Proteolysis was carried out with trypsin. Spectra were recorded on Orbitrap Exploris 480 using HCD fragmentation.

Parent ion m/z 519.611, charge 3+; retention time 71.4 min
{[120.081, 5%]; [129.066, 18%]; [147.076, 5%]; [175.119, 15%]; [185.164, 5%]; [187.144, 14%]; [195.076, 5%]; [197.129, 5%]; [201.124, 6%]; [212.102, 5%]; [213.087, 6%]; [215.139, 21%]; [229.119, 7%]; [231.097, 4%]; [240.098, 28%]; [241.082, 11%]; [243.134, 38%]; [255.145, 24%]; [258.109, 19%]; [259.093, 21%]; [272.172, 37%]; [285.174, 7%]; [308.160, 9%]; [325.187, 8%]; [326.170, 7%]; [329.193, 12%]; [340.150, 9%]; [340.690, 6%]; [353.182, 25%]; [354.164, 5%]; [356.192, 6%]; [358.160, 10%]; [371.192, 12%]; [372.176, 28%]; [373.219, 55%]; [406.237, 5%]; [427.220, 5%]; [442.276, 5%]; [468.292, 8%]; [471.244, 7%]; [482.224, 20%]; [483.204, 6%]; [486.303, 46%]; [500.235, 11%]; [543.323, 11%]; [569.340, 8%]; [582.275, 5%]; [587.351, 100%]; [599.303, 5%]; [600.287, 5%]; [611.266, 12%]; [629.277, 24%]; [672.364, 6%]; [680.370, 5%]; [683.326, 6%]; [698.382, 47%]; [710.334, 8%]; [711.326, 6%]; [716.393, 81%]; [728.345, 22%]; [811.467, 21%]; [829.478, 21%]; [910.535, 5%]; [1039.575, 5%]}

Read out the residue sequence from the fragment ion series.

Precursor record: m/z 519.611 | charge 3+ | neutral mass 1555.811 Da.

The y ladder begins at 19.018 (water plus a proton) and is read from the C-terminus:
y1 175.119: +156.101 = R
y2 272.172: +97.053 = P
y3 373.219: +101.047 = T
y4 486.303: +113.084 = L/I
y5 587.351: +101.048 = T
y6 716.393: +129.042 = E
y7 829.478: +113.085 = L/I
End of the y ladder to MH+: 727.34 = a stretch that the mass alone does not identify

In the b series, reading runs from the N-terminus and begins at a proton (1.007):
b2 258.109: +257.102 = a gap that could be A + W, or C(+57.02) + P, or E + Q
b3 371.192: +113.083 = L/I
b4 500.235: +129.043 = E
b5 629.277: +129.042 = E
b6 728.345: +99.068 = V

So far the sequence reads (257.102 Da)LEEVLETLTPR, with masses in place of the unread parts. L stands for leucine or isoleucine, which have the same mass.

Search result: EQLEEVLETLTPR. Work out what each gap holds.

257.102 Da is EQ, whose residues add up to 257.101.
Its calculated mass is 1555.809 Da, and the precursor gives 1555.811.

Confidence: 0.99
Assigned peaks: [(587.351, "y5+"), (716.393, "y6+"), (373.219, "y3+"), (698.382, "y6-H2O+"), (486.303, "y4+"), (243.134, "internal LE"), (272.172, "y2+"), (372.176, "internal LEE"), (240.098, "b2-H2O+"), (353.182, "b3-H2O+"), (629.277, "b5+"), (255.145, "y2-NH3+"), (728.345, "b6+"), (829.478, "y7+"), (215.139, "internal TL"), (811.467, "y7-H2O+"), (259.093, "internal EE"), (482.224, "b4-H2O+"), (258.109, "b2+"), (175.119, "y1+"), (187.144, "internal TL-CO"), (371.192, "b3+"), (611.266, "b5-H2O+"), (241.082, "b2-NH3+"), (500.235, "b4+"), (358.160, "internal EEV"), (340.150, "internal EEV-H2O"), (710.334, "b6-H2O+"), (569.340, "y5-H2O+"), (468.292, "y4-H2O+"), (285.174, "y5-H2O++"), (229.119, "internal EV"), (471.244, "internal LEEV"), (356.192, "y3-NH3+"), (213.087, "internal ET-H2O"), (201.124, "internal EV-CO"), (483.204, "b4-NH3+"), (354.164, "b3-NH3+"), (910.535, "y8-H2O+"), (1039.575, "y9-H2O+"), (406.237, "y7-H2O++"), (197.129, "internal TL-H2O"), (231.097, "internal ET")]